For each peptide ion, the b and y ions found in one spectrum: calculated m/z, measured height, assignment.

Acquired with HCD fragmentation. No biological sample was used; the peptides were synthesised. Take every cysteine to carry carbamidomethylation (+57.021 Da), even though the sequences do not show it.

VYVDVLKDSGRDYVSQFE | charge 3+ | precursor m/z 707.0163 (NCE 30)
1) 1510.754 2% (b13)
2) 1430.655 3% (y12)
3) 1347.690 8% (b12)
4) 1302.560 4% (y11)
5) 1010.487 6% (y17^2)
6) 932.509 4% (b8)
7) 928.955 23% (y16^2)
8) 821.907 3% (y14^2)
9) 805.415 55% (b14^2)
10) 772.373 3% (y13^2)
11) 755.880 26% (b13^2)
12) 715.831 2% (y12^2)
13) 689.387 11% (b6)
14) 674.349 20% (b12^2)
15) 616.835 2% (b11^2)
16) 576.303 23% (b5)
17) 510.219 7% (y4)
18) 477.234 46% (b4)
19) 362.207 14% (b3)
20) 263.139 100% (b2)

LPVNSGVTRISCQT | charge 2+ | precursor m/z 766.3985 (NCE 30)
1) 1418.706 9% (y13)
2) 1321.653 43% (y12)
3) 1284.673 4% (b12)
4) 1222.584 96% (y11)
5) 1124.642 9% (b11)
6) 1108.542 48% (y10)
7) 1037.610 9% (b10)
8) 1021.510 46% (y9)
9) 964.488 13% (y8)
10) 924.526 13% (b9)
11) 865.420 35% (y7)
12) 764.372 11% (y6)
13) 709.856 100% (y13^2)
14) 706.869 22% (b13^2)
15) 667.377 4% (b7)
16) 642.840 4% (b12^2)
17) 608.271 4% (y5)
18) 568.309 4% (b6)
19) 511.287 13% (b5)
20) 495.187 7% (y4)
21) 424.255 20% (b4)
22) 408.155 11% (y3)
23) 310.213 26% (b3)
24) 248.124 15% (y2)
25) 211.144 65% (b2)

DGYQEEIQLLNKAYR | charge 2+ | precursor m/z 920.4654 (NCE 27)
1) 1665.812 5% (b14)
2) 1504.812 10% (y12)
3) 1502.749 5% (b13)
4) 1376.753 48% (y11)
5) 1247.711 47% (y10)
6) 1189.573 7% (b10)
7) 1118.668 59% (y9)
8) 1076.490 17% (b9)
9) 1005.584 100% (y8)
10) 963.405 13% (b8)
11) 877.525 58% (y7)
12) 862.952 70% (y14^2)
13) 835.347 22% (b7)
14) 834.441 15% (y13^2)
15) 764.441 61% (y6)
16) 752.910 34% (y12^2)
17) 722.263 36% (b6)
18) 688.880 18% (y11^2)
19) 651.357 57% (y5)
20) 624.359 6% (y10^2)
21) 593.220 27% (b5)
22) 559.838 4% (y9^2)
23) 537.314 20% (y4)
24) 464.178 22% (b4)
25) 409.219 41% (y3)
26) 338.182 23% (y2)
27) 336.119 30% (b3)
28) 175.119 26% (y1)

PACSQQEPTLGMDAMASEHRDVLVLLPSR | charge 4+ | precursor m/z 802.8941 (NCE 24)
1) 1204.625 20% (y22^2)
2) 1156.099 10% (y21^2)
3) 1105.575 20% (y20^2)
4) 1049.033 100% (y19^2)
5) 1020.522 40% (y18^2)
6) 999.420 20% (b9)
7) 955.002 60% (y17^2)
8) 931.806 10% (y25^3)
9) 913.096 20% (b25^3)
10) 897.488 30% (y16^2)
11) 861.970 30% (y15^2)
12) 842.379 10% (b23^3)
13) 801.320 50% (b7)
14) 796.449 50% (y14^2)
15) 760.931 20% (y13^2)
16) 737.385 10% (y20^3)
17) 699.691 20% (y19^3)
18) 684.440 10% (y6)
19) 672.277 20% (b6)
20) 652.893 10% (y11^2)
21) 175.119 10% (y1)

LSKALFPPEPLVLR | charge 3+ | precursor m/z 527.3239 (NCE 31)
1) 983.556 6% (b9)
2) 920.556 10% (y8)
3) 823.504 58% (y7)
4) 757.461 5% (b7)
5) 726.451 12% (y6)
6) 660.408 40% (b6)
7) 597.408 100% (y5)
8) 513.340 5% (b5)
9) 500.355 12% (y4)
10) 460.782 55% (y8^2)
11) 427.760 2% (b8^2)
12) 412.255 6% (y7^2)
13) 400.255 3% (b4)
14) 387.271 11% (y3)
15) 379.234 17% (b7^2)
16) 299.208 38% (y5^2)
17) 288.203 3% (y2)
18) 201.123 3% (b2)
19) 175.119 6% (y1)

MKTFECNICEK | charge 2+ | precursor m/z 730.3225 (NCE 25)
1) 1328.597 4% (y10)
2) 1313.532 7% (b10)
3) 1200.502 100% (y9)
4) 1184.490 6% (b9)
5) 1099.455 38% (y8)
6) 1024.459 9% (b8)
7) 952.386 26% (y7)
8) 911.375 3% (b7)
9) 823.344 28% (y6)
10) 797.332 3% (b6)
11) 664.802 35% (y10^2)
12) 663.313 7% (y5)
13) 657.270 2% (b10^2)
14) 637.301 10% (b5)
15) 600.755 4% (y9^2)
16) 549.270 6% (y4)
17) 508.259 6% (b4)
18) 436.186 24% (y3)
19) 361.190 20% (b3)
20) 276.155 8% (y2)
21) 260.143 60% (b2)
22) 147.113 8% (y1)

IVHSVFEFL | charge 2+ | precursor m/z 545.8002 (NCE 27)
1) 959.499 42% (b8)
2) 812.430 100% (b7)
3) 683.388 18% (b6)
4) 536.319 14% (b5)
5) 480.253 8% (b8^2)
6) 437.251 6% (b4)
7) 408.213 2% (y3)
8) 406.719 10% (b7^2)
9) 350.219 6% (b3)
10) 342.197 1% (b6^2)
11) 279.170 55% (y2)
12) 132.102 41% (y1)